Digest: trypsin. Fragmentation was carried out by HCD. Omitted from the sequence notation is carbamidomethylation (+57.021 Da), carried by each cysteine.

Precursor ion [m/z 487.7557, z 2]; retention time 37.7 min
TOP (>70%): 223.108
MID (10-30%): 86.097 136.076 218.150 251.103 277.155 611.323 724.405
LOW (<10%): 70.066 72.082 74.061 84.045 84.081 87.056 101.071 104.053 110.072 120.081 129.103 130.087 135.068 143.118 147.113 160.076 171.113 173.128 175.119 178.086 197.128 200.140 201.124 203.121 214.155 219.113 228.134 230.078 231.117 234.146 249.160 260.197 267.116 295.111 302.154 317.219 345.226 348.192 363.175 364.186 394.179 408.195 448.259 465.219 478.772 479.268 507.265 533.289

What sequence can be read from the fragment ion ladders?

Taking the precursor at m/z 487.7557 with its charge of 2+, we get a neutral mass of 973.497 Da.

y ions: C-terminus first, starting mass water plus a proton (19.018):
y1 147.113: +128.095 = K
y2 218.150: +71.037 = A
y3 317.219: +99.069 = V
y4 448.259: +131.040 = M
y5 611.323: +163.064 = Y
y6 724.405: +113.082 = L/I
Between the last y ion and the whole peptide (MH+): 250.10 = maybe S + Y; order not shown

Here is the b series, read from the N-terminus and starting from a proton (1.007):
b2 251.103: +250.096 = maybe S + Y; order not shown
b3 364.186: +113.083 = L/I

That gives <250.096>LYMVAK; these steps do not settle the rest. Leu and Ile weigh the same, so both are written L.

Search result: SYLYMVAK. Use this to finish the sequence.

250.096: SY, 250.095 by calculation
Its calculated mass is 973.494 Da, and the precursor gives 973.497.

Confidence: 99%
Annotation: y1 147.113; y2 218.150; y3 317.219; y4 448.259; y5 611.323; y6 724.405; b2 251.103; b3 364.186; y1-H2O 129.103; y1-NH3 130.087; y2-H2O 200.140; y2-NH3 201.124; a2 223.108; internal-VA-CO 143.118; internal-VA 171.113; internal-MV-CO 203.121; internal-MV 231.117; internal-YL-CO 249.160; internal-YM-CO 267.116; internal-YL 277.155; internal-YM 295.111; internal-MVA 302.154; internal-YMV 394.179; internal-LYM 408.195; internal-YMVA 465.219; internal-LYMV 507.265; immonium V 72.082; immonium K-NH3 84.081; immonium L/I 86.097; immonium M 104.053; immonium Y 136.076